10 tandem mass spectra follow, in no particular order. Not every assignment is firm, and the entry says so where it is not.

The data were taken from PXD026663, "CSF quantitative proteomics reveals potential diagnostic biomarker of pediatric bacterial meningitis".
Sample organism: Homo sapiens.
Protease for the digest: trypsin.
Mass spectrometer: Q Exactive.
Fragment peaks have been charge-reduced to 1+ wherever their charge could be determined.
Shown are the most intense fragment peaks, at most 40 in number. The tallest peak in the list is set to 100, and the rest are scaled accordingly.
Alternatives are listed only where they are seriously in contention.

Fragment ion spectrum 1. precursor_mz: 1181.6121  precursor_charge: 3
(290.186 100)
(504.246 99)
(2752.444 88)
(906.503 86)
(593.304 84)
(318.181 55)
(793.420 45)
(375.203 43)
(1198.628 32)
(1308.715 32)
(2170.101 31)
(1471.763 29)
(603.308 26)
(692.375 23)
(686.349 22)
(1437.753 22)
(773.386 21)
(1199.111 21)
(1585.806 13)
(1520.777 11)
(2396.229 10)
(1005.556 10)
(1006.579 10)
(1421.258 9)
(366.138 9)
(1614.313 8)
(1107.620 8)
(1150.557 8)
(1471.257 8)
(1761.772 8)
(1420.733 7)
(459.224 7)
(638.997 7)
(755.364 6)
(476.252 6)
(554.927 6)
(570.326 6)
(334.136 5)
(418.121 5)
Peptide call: [Carbamidomethyl]-LFGEVTSPLFPKPYPNNFETTTVITVPTGYR (40%)
Labelled peaks: 593.304 = y5 | 692.375 = y6 | 793.420 = y7 | 906.503 = y8 | 1308.715 = y12 | 1437.753 = y13 | 2752.444 = y24 | 318.181 = b2 | 375.203 = b3 | 504.246 = b4 | 603.308 = b5 | 1420.733 = y13-NH3 | 686.349 = b6-H2O | 773.386 = b7-H2O | 290.186 = a2 | 476.252 = a4

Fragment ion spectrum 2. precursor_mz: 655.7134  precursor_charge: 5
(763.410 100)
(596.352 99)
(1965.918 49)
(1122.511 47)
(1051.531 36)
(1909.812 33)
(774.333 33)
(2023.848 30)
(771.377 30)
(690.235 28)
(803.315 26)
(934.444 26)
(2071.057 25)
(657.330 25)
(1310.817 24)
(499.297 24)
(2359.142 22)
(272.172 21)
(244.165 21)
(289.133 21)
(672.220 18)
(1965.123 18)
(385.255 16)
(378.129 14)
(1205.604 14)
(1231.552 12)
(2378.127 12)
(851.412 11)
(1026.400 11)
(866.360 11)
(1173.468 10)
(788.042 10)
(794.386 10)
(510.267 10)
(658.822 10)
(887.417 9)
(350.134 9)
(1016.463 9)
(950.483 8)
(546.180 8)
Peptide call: [Carbamidomethyl]-C[Carbamidomethyl]PC[Carbamidomethyl]ASGLLC[Carbamidomethyl]QPHSHSLVYVC[Carbamidomethyl]KPTFVGSR (35%)
Labelled peaks: 763.410 = y7 | 1051.531 = y9 | 657.330 = y11²⁺ | 2071.057 = y18 | 2359.142 = y20 | 546.180 = b4 | 690.235 = b6 | 803.315 = b7 | 672.220 = b6-H2O | 866.360 = b15-H2O²⁺

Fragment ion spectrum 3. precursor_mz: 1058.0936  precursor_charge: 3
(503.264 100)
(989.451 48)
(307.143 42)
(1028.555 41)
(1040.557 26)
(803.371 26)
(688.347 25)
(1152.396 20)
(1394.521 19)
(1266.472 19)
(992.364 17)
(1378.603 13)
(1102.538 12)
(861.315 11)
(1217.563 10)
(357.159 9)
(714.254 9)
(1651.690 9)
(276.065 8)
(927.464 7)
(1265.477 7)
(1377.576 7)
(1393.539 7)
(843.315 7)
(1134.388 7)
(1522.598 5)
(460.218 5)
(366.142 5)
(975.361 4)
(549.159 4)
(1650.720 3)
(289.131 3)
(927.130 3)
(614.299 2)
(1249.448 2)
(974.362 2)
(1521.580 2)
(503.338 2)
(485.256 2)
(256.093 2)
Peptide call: EATC[Carbamidomethyl]DHFMC[Carbamidomethyl]LQQGSEC[Carbamidomethyl]DIWDGQPVC[Carbamidomethyl]K picked at isotope +1 (70%); EATC[Carbamidomethyl]DHFMC[Carbamidomethyl]LQ[Deamidated]QGSEC[Carbamidomethyl]DIWDGQPVC[Carbamidomethyl]K (10%); EATC[Carbamidomethyl]DHFMC[Carbamidomethyl]LQQ[Deamidated]GSEC[Carbamidomethyl]DIWDGQPVC[Carbamidomethyl]K (10%)
Labelled peaks under the best match: 307.143 = y2 | 503.264 = y4 | 688.347 = y6 | 803.371 = y7 | 989.451 = y8 | 1102.538 = y9 | 1217.563 = y10 | 1377.576 = y11 | 714.254 = b6 | 861.315 = b7 | 992.364 = b8 | 1152.396 = b9 | 1265.477 = b10 | 1393.539 = b11 | 1521.580 = b12 | 289.131 = y2-H2O | 485.256 = y4-H2O | 614.299 = y5-NH3 | 843.315 = b7-H2O | 974.362 = b8-H2O | 1134.388 = b9-H2O | 276.065 = int. C[Carbamidomethyl]D | 357.159 = int. PVC[Carbamidomethyl] | 975.361 = b8-H2O isotope | 1266.472 = b10 isotope

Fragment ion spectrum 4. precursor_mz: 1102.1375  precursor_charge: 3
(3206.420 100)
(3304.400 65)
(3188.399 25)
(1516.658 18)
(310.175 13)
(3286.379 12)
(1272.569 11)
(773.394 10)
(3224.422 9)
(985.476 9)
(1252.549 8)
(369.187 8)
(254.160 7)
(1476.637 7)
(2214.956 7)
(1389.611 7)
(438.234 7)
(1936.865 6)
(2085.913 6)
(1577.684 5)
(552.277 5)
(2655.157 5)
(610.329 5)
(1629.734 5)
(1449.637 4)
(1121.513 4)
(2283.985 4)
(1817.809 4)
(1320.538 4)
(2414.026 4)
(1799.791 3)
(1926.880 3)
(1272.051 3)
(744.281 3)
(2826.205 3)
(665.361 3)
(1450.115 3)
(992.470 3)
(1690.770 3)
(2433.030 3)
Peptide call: RPDIQYPDATDEDITSHMES[Phospho]EELNGAYK (95%)
Labelled peaks: 310.175 = y2 | 438.234 = y4 | 552.277 = y5 | 665.361 = y6 | 254.160 = b2 | 369.187 = b3 | 610.329 = b5 | 773.394 = b6 | 985.476 = b8 | 1516.658 = b13 | 1629.734 = b14 | 1817.809 = b16 | 2085.913 = b18 | 2214.956 = b19 | 992.470 = y9-H3PO4 | 1121.513 = y10-H3PO4 | 1252.549 = y11-H3PO4 | 1389.611 = y12-H3PO4 | 1476.637 = y13-H3PO4 | 1577.684 = y14-H3PO4 | 1690.770 = y15-H3PO4 | 1799.791 = b16-H2O | 1936.865 = b17-H2O | 2283.985 = b20-H3PO4 | 2655.157 = b23-H3PO4 | 2826.205 = b25-H3PO4 | 3304.400 = parent

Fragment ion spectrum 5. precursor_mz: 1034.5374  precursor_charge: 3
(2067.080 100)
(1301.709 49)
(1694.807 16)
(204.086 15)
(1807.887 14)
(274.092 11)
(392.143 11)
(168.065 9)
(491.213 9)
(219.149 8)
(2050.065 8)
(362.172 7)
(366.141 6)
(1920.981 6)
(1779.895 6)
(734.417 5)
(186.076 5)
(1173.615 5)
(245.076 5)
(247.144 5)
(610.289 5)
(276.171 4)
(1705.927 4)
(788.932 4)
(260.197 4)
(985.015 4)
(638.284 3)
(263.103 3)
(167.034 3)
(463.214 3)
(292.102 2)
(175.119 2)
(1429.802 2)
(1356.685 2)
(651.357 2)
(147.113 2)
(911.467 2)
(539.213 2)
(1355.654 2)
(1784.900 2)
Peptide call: Q[Deamidated]LMHERLFGHSSTSALSAILRSPAFTSR (30%); QLMHERLFGHSSTSALSAILRSPAFTSR picked at isotope +1 (10%)
A deamidated peptide is hard to tell from a heavier isotope of the unmodified one.
Labelled peaks under the best match: 175.119 = y1 | 788.932 = y15²⁺

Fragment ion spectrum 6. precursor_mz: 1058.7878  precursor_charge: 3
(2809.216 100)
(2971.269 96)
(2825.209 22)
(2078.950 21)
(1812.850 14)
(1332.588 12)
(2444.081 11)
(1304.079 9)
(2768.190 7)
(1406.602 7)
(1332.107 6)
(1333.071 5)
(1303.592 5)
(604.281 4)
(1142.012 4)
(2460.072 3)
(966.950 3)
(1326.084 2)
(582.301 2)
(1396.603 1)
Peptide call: MATRGSN[Deamidated]GTIC[Carbamidomethyl]DNQRDC[Carbamidomethyl]QPGLC[Carbamidomethyl]C[Carbamidomethyl]AFQR (25%); MATRGSNGTIC[Carbamidomethyl]DNQRDC[Carbamidomethyl]QPGLC[Carbamidomethyl]C[Carbamidomethyl]AFQR picked at isotope +1 (25%); MATRGSNGTIC[Carbamidomethyl]DN[Deamidated]QRDC[Carbamidomethyl]QPGLC[Carbamidomethyl]C[Carbamidomethyl]AFQR (5%)
A deamidated peptide is hard to tell from a heavier isotope of the unmodified one.
Labelled peaks under the best match: 1396.603 = y11 | 604.281 = b6

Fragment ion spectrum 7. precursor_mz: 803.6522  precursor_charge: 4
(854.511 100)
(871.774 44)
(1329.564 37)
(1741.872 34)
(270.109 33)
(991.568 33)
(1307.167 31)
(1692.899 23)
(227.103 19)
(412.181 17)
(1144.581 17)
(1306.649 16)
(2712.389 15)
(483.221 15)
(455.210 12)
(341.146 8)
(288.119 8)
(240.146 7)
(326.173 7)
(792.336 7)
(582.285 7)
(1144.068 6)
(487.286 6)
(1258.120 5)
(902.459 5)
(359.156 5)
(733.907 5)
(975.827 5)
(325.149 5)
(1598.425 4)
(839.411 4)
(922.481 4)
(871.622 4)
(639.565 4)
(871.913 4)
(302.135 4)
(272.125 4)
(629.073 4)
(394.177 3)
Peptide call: GTEAAAVPEVELSDQPENTFLHPIIQIDR plus a sodium ion in place of a proton (+21.982 Da), site not determined (40%)
Labelled peaks: 854.511 = y7 | 991.568 = y8 | 733.907 = y12²⁺ | 1692.899 = y14 | 1144.068 = y19²⁺ | 1258.120 = y21²⁺ | 1306.649 = y22²⁺ | 288.119 = b3 | 359.156 = b4 | 487.286 = y8-H2O²⁺ | 270.109 = b3-H2O | 341.146 = b4-H2O | 412.181 = b5-H2O | 483.221 = b6-H2O | 582.285 = b7-H2O | 227.103 = int. PE | 272.125 = int. EAA | 302.135 = int. TEA | 326.173 = int. VPE

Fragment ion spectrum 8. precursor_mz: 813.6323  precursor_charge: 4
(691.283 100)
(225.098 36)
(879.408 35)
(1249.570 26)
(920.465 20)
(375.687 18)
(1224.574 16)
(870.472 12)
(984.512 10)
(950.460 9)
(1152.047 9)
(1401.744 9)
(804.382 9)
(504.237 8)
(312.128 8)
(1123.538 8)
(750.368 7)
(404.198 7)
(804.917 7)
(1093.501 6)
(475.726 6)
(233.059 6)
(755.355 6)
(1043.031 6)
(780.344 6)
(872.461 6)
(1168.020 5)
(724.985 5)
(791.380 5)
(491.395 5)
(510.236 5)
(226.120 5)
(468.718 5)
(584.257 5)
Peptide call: RHQEAQEAC[Carbamidomethyl]SSQGLILH[Carbamidomethyl]GSGMLLPC[Carbamidomethyl]GSDR (30%)
Labelled peaks: 691.283 = y6 | 1249.570 = y12 | 920.465 = y17²⁺ | 750.368 = b6 | 375.687 = b6²⁺ | 879.408 = b7 | 950.460 = b8 | 475.726 = b8²⁺ | 1224.574 = b22²⁺ | 1093.501 = b20-H2O²⁺

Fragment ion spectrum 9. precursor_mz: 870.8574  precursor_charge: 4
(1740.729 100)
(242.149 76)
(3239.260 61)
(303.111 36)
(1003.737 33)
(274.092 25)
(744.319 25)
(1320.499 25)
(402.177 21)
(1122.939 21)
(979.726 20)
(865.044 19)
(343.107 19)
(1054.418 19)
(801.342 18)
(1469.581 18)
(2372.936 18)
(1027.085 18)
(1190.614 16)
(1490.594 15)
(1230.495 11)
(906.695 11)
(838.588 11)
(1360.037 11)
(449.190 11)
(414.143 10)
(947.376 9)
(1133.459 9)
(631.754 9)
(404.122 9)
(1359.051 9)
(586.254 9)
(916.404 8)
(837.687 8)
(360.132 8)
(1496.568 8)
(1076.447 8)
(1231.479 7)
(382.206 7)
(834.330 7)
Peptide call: IQC[Carbamidomethyl]AAGYEQSEHNVC[Carbamidomethyl]QDIDE[Carbamidomethyl]C[Carbamidomethyl]TAGTHNC[Carbamidomethyl]R (20%); IQC[Carbamidomethyl]AAGYEQSEHNVC[Carbamidomethyl]QDIDEC[Carbamidomethyl]TAGTH[Carbamidomethyl]NC[Carbamidomethyl]R (10%)
Too few site-determining ions to place the modification firmly.
Labelled peaks under the best match: 449.190 = y3 | 586.254 = y4 | 744.319 = y6 | 916.404 = y8 | 1076.447 = y9 | 631.754 = y10²⁺ | 1490.594 = y12 | 947.376 = y15²⁺ | 2372.936 = y19 | 1230.495 = y20²⁺ | 1359.051 = y22²⁺ | 979.726 = y24³⁺ | 1027.085 = y26³⁺ | 3239.260 = y27 | 242.149 = b2 | 402.177 = b3 | 1360.037 = b23-H2O²⁺ | 303.111 = int. C[Carbamidomethyl]AA | 360.132 = int. QC[Carbamidomethyl]A | 404.122 = int. C[Carbamidomethyl]QD

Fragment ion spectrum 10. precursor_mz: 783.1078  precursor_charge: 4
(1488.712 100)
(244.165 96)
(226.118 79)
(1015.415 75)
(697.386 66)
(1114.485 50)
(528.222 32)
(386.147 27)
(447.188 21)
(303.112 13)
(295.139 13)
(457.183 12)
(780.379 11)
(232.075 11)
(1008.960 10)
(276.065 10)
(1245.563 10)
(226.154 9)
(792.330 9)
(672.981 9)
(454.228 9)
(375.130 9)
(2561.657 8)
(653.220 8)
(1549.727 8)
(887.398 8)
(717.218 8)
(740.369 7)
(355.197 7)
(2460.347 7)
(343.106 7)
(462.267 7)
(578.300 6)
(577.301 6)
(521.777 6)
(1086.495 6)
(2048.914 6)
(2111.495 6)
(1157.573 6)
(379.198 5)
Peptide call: [Carbamidomethyl]-KLYDYC[Carbamidomethyl]DVPQC[Carbamidomethyl]AAPSFDC[Carbamidomethyl]GKPQVEPK (25%); K[Carbamidomethyl]LYDYC[Carbamidomethyl]DVPQC[Carbamidomethyl]AAPSFDC[Carbamidomethyl]GKPQVEPK (10%)
Too few site-determining ions to place the modification firmly.
Labelled peaks under the best match: 244.165 = y2 | 697.386 = y6 | 521.777 = y9²⁺ | 1157.573 = y10 | 1488.712 = y13 | 780.379 = y14²⁺ | 462.267 = b3 | 577.301 = b4 | 740.369 = b5 | 1015.415 = b7 | 1114.485 = b8 | 226.154 = y2-H2O | 355.197 = y3-H2O | 887.398 = y16-NH3²⁺ | 1086.495 = a8 | 226.118 = int. PQ | 232.075 = int. C[Carbamidomethyl]A | 276.065 = int. C[Carbamidomethyl]D | 303.112 = int. C[Carbamidomethyl]AA | 375.130 = int. C[Carbamidomethyl]DV | 386.147 = int. PQC[Carbamidomethyl] | 447.188 = int. PSFD | 454.228 = int. PQVE | 457.183 = int. PQC[Carbamidomethyl]A | 528.222 = int. PQC[Carbamidomethyl]AA